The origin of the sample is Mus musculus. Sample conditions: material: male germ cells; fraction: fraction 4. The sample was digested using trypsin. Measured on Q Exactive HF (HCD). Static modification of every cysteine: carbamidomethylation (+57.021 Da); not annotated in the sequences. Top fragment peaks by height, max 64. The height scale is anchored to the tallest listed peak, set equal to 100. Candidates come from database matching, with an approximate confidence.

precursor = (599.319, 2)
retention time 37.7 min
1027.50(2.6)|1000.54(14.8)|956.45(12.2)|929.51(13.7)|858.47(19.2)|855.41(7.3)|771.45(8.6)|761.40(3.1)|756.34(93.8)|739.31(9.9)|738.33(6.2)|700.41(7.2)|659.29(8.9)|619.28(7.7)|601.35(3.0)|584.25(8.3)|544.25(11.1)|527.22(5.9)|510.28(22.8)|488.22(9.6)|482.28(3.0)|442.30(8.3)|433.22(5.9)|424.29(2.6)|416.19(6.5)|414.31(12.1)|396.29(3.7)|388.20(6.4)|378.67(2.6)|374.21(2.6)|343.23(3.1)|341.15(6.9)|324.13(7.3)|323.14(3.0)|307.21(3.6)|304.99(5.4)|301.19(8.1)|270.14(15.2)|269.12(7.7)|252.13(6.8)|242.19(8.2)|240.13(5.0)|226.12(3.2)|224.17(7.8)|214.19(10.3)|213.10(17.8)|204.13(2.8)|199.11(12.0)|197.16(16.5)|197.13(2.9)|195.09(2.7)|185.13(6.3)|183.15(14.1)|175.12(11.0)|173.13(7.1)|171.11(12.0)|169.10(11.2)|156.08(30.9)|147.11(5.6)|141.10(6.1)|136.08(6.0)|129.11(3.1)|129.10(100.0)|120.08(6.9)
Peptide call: KITVPGNFQGH
Confidence in the match: 99%
Modifications: none
Molecular formula: C54H84N16O15
Calculated mass: 1196.6302 Da
Intensity explained: 42%
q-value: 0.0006
Termini: one end was not made by the enzyme
Assigned peaks: 156.08 [y1] | 213.10 [y2] | 341.15 [y3] | 488.22 [y4] | 659.29 [y6] | 756.34 [y7] | 378.67 [y7(2+)] | 855.41 [y8] | 956.45 [y9] | 242.19 [b2] | 343.23 [b3] | 442.30 [b4] | 195.09 [y2-H2O] | 323.14 [y3-H2O] | 324.13 [y3-NH3] | 739.31 [y7-NH3] | 224.17 [b2-H2O] | 424.29 [b4-H2O] | 214.19 [a2] | 414.31 [a4] | 269.12 [int(PGN)] | 416.19 [int(PGNF)] | 544.25 [int(PGNFQ)] | 120.08 [immonium F]